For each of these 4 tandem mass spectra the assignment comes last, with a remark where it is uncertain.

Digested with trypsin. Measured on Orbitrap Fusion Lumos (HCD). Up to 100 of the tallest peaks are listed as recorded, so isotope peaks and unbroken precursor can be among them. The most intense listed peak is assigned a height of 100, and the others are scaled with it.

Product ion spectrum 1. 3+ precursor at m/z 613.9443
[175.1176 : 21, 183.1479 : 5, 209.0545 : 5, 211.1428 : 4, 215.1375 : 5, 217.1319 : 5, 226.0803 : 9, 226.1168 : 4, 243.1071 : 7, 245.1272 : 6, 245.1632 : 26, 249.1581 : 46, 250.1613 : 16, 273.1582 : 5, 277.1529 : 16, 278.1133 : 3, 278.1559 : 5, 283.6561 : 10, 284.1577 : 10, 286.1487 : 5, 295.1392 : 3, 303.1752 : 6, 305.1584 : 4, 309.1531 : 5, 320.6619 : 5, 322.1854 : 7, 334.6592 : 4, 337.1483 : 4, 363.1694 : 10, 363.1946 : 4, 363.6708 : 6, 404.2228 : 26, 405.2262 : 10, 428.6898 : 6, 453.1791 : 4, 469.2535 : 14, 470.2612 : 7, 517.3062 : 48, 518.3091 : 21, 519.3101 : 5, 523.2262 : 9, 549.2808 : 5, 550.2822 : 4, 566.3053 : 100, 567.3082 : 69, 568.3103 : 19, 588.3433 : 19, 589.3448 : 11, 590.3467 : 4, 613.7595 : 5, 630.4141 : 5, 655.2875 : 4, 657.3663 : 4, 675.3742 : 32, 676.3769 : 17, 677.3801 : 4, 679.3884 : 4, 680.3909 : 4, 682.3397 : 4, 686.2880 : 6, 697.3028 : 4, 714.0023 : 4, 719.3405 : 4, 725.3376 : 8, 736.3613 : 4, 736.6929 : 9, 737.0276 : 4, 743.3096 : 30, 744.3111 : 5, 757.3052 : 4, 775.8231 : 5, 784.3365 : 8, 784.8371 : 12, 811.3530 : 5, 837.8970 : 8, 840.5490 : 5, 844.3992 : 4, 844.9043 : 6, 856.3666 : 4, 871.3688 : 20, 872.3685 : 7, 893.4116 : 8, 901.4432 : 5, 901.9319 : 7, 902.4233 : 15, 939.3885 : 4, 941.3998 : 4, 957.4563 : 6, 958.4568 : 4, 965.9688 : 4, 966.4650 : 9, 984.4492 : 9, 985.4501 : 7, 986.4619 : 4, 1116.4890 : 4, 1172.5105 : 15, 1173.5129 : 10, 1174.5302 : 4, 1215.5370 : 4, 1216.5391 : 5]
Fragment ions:
m/z 175.1176: y(1) +R
m/z 363.1946: y(3) +ST
m/z 523.2262: y(4) +C(cam)
m/z 686.2880: y(5) +Y
m/z 743.3096: y(6) +G
m/z 871.3688: y(7) +Q
m/z 984.4492: y(8) +L
m/z 1172.5105: y(10) +GM
m/z 655.2875: y(11)^2+ +H
m/z 784.3365: y(14)^2+ +GNS
m/z 273.1582: b(2) +(+26)-VF
m/z 334.6592: b(6)^2+
m/z 725.3376: b(7) +G
m/z 363.1694: b(7)^2+
m/z 856.3666: b(8) +M
m/z 428.6898: b(8)^2+
m/z 775.8231: y(14)-NH3^2+
m/z 245.1632: a(2)
m/z 363.6708: b(7)^2+ M+1
m/z 744.3111: y(6) M+1
m/z 784.8371: y(14)^2+ M+1
m/z 872.3685: y(7) M+1
m/z 985.4501: y(8) M+1
m/z 986.4619: y(8) M+2
m/z 1173.5129: y(10) M+1
Best candidate: (+26)-VFGNSHGMLQGYC(cam)STR, 0.90
Precursor mass error: -4.4 ppm; Explained intensity: 24%; Observed mass: 1838.811 Da

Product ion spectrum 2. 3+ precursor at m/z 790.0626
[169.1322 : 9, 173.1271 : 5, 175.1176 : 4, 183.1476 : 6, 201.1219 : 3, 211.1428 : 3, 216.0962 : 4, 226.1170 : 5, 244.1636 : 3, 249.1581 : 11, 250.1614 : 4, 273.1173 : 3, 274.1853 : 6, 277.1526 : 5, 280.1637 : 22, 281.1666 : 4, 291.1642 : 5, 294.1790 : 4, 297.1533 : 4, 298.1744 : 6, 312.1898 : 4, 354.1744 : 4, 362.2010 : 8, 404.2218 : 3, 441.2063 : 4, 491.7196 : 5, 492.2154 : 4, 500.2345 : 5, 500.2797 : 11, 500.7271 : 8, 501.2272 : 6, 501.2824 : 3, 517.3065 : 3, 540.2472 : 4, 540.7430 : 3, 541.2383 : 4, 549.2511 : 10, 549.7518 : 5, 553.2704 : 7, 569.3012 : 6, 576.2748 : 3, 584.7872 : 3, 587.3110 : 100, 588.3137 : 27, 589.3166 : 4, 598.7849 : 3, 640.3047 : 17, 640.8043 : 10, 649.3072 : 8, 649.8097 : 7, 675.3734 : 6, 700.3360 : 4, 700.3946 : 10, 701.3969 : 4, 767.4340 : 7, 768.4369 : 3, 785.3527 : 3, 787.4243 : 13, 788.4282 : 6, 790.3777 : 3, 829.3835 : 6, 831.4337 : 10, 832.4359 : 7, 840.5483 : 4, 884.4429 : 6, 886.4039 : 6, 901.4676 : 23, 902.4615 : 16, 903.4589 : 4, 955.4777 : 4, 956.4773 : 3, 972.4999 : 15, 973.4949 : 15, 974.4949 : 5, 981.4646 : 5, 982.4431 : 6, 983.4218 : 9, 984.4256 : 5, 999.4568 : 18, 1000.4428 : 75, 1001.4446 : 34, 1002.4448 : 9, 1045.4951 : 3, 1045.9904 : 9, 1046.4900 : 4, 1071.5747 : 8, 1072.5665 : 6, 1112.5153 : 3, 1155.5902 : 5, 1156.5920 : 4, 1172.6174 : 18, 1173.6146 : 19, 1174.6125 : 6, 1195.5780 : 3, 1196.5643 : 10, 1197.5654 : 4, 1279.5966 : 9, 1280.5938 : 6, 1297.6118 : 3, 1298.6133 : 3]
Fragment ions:
m/z 291.1642: y(3) +GSK
m/z 362.2010: y(4) +A
m/z 587.3110: y(6) +PQ
m/z 700.3946: y(7) +I
m/z 787.4243: y(8) +S
m/z 901.4676: y(9) +N
m/z 972.4999: y(10) +A
m/z 1071.5747: y(11) +V
m/z 1172.6174: y(12) +T
m/z 216.0962: b(2) +SQ
m/z 553.2704: b(5) +TVH
m/z 700.3360: b(6) +F
m/z 829.3835: b(7) +Q(deam)
m/z 886.4039: b(8) +G
m/z 1000.4428: b(9) +N
m/z 500.7271: b(9)^2+
m/z 549.2511: b(10)^2+ +P
m/z 1196.5643: b(11) +V
m/z 598.7849: b(11)^2+
m/z 1297.6118: b(12) +T
m/z 649.3072: b(12)^2+
m/z 569.3012: y(6)-H2O
m/z 884.4429: y(9)-NH3
m/z 955.4777: y(10)-NH3
m/z 1155.5902: y(12)-NH3
m/z 982.4431: b(9)-H2O
m/z 983.4218: b(9)-NH3
m/z 491.7196: b(9)-H2O^2+
m/z 492.2154: b(9)-NH3^2+
m/z 540.2472: b(10)-H2O^2+
m/z 1279.5966: b(12)-H2O
m/z 640.3047: b(12)-H2O^2+
m/z 173.1271: internal-TV-CO
m/z 183.1476: internal-IP-CO
m/z 201.1219: internal-TV
m/z 211.1428: internal-IP
m/z 226.1170: internal-PQ
m/z 273.1173: internal-ANS
m/z 280.1637: internal-PVT-H2O
m/z 297.1533: internal-PQA
m/z 298.1744: internal-PVT
m/z 354.1744: internal-PQAG
m/z 441.2063: internal-PQAGS
m/z 281.1666: internal-PVT-H2O M+1
m/z 501.2272: b(9)^2+ M+1
m/z 549.7518: b(10)^2+ M+1
m/z 588.3137: y(6) M+1
m/z 589.3166: y(6) M+2
m/z 640.8043: b(12)-H2O^2+ M+1
m/z 649.8097: b(12)^2+ M+1
m/z 701.3969: y(7) M+1
m/z 788.4282: y(8) M+1
m/z 956.4773: y(10)-NH3 M+1
m/z 973.4949: y(10) M+1
m/z 974.4949: y(10) M+2
m/z 984.4256: b(9)-NH3 M+1
m/z 1001.4446: b(9) M+1
m/z 1002.4448: b(9) M+2
m/z 1156.5920: y(12)-NH3 M+1
m/z 1173.6146: y(12) M+1
m/z 1174.6125: y(12) M+2
m/z 1197.5654: b(11) M+1
m/z 1280.5938: b(12)-H2O M+1
m/z 1298.6133: b(12) M+1
Best candidate: SQTVHFQ(deam)GNPVTVANSIPQAGSK, 0.95
Precursor mass error: -6.7 ppm; Explained intensity: 77%; Observed mass: 2367.166 Da

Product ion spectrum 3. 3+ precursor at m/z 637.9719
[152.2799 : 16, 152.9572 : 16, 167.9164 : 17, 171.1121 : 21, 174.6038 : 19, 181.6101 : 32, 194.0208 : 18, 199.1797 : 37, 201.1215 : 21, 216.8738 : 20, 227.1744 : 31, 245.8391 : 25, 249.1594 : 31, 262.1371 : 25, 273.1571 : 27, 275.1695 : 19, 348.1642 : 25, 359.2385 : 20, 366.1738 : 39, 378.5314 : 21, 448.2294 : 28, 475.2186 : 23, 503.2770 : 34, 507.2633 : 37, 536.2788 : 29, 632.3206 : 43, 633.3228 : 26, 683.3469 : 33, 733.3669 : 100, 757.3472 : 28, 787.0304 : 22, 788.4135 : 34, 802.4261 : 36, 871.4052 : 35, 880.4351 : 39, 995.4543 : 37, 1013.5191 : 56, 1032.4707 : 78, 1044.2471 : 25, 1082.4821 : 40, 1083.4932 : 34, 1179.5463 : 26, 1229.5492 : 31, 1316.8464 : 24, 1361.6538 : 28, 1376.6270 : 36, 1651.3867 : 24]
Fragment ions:
m/z 262.1371: y(2) +DK
m/z 503.2770: y(4) +QL
m/z 632.3206: y(5) +Q(deam)
m/z 733.3669: y(6) +T
m/z 880.4351: y(7) +F
m/z 995.4543: y(8) +D
m/z 1082.4821: y(9) +S
m/z 1229.5492: y(10) +F
m/z 1376.6270: y(11) +F
m/z 757.3472: y(12)^2+ +H
m/z 871.4052: y(14)^2+ +LD
m/z 171.1121: b(2) +AV
m/z 536.2788: b(5) +LDH
m/z 683.3469: b(6) +F
m/z 1032.4707: b(9) +FSD
m/z 1179.5463: b(10) +F
m/z 366.1738: internal-LDH
m/z 633.3228: y(5) M+1
m/z 1083.4932: y(9) M+1
Best candidate: AVLDHFFSDFTQ(deam)QLDK, 0.95
Precursor mass error: -5.8 ppm; Explained intensity: 50%; Observed mass: 1910.894 Da

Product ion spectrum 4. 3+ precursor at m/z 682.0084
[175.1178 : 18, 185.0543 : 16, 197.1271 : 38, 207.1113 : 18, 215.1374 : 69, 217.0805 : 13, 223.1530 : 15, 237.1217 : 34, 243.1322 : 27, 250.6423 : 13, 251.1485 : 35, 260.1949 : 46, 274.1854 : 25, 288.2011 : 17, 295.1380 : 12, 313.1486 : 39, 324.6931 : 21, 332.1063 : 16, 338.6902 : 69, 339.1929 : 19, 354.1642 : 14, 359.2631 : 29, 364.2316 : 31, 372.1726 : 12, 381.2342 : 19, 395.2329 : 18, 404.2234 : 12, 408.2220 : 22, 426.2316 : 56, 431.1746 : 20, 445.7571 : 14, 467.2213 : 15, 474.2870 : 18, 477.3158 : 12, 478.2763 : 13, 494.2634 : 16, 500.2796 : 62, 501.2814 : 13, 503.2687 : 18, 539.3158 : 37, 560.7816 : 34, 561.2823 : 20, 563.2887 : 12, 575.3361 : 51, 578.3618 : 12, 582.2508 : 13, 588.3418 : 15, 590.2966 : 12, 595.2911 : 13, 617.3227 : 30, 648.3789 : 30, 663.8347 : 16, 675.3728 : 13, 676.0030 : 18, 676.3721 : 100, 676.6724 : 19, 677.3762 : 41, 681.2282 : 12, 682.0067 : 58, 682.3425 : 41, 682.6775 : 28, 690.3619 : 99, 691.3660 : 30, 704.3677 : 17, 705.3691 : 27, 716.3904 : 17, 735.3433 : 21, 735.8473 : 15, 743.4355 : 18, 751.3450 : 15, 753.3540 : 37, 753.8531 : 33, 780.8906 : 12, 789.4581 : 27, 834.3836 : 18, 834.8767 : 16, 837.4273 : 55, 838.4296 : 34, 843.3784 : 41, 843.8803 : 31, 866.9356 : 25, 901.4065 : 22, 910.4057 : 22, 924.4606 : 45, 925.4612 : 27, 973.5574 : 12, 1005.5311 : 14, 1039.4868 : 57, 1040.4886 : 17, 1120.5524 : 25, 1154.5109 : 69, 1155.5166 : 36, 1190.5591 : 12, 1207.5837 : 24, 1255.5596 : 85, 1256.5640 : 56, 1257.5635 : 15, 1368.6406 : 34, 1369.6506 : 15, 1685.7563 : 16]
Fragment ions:
m/z 260.1949: y(2) +LK
m/z 359.2631: y(3) +V
m/z 474.2870: y(4) +D
m/z 575.3361: y(5) +T
m/z 690.3619: y(6) +D
m/z 837.4273: y(7) +F
m/z 924.4606: y(8) +S
m/z 1039.4868: y(9) +D
m/z 1154.5109: y(10) +D
m/z 1255.5596: y(11) +T
m/z 1368.6406: y(12) +L
m/z 753.3540: y(13)^2+ +H
m/z 185.0543: b(2) +SD(-h2o)
m/z 313.1486: b(3) +K
m/z 426.2316: b(4) +I
m/z 539.3158: b(5) +I
m/z 676.3721: b(6) +H
m/z 338.6902: b(6)^2+
m/z 789.4581: b(7) +L
m/z 395.2329: b(7)^2+
m/z 445.7571: b(8)^2+ +T
m/z 1005.5311: b(9) +D
m/z 503.2687: b(9)^2+
m/z 1120.5524: b(10) +D
m/z 560.7816: b(10)^2+
m/z 1207.5837: b(11) +S
m/z 735.3433: b(13)^2+ +FD
m/z 1685.7563: b(15) +TD
m/z 843.3784: b(15)^2+
m/z 295.1380: b(3)-H2O
m/z 408.2220: b(4)-H2O
m/z 494.2634: b(9)-H2O^2+
m/z 1190.5591: b(11)-NH3
m/z 595.2911: b(11)-H2O^2+
m/z 648.3789: a(6)
m/z 676.0030: precursor-H2O^3+
m/z 682.0067: precursor^3+
m/z 197.1271: internal-LT-H2O
m/z 215.1374: internal-LT
m/z 217.0805: internal-TD
m/z 223.1530: internal-IH-CO
m/z 251.1485: internal-IH
m/z 332.1063: internal-TDD
m/z 364.2316: internal-IIH
m/z 431.1746: internal-DTDV
m/z 467.2213: internal-HLTD
m/z 477.3158: internal-IIHL
m/z 339.1929: b(6)^2+ M+1
m/z 561.2823: b(10)^2+ M+1
m/z 677.3762: b(6) M+1
m/z 682.3425: precursor^3+ M+1
m/z 682.6775: precursor^3+ M+2
m/z 691.3660: y(6) M+1
m/z 735.8473: b(13)^2+ M+1
m/z 753.8531: y(13)^2+ M+1
m/z 838.4296: y(7) M+1
m/z 843.8803: b(15)^2+ M+1
m/z 925.4612: y(8) M+1
m/z 1040.4886: y(9) M+1
m/z 1155.5166: y(10) M+1
m/z 1256.5640: y(11) M+1
m/z 1257.5635: y(11) M+2
m/z 1369.6506: y(12) M+1
Best candidate: SD(-h2o)KIIHLTDDSFDTDVLK, 0.50; S(-h2o)DKIIHLTDDSFDTDVLK, 0.40
Positional isomers that this scan does not fully resolve.
Observed mass: 2043.003 Da